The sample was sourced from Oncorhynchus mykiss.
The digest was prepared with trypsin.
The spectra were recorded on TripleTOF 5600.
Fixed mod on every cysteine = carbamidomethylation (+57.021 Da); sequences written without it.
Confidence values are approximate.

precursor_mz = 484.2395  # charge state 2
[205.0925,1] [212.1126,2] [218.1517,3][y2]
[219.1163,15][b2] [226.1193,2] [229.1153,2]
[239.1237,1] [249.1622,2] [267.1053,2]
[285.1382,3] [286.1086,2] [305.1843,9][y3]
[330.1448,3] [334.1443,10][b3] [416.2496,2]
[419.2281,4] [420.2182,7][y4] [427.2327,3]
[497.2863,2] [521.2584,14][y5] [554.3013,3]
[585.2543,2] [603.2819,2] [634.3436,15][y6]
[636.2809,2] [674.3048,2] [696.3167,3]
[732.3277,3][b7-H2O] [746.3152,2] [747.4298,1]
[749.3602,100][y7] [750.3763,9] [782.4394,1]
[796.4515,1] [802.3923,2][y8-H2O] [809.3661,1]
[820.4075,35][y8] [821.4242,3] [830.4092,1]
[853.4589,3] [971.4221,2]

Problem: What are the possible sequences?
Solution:
  FADLTDSAK (prob. 99%)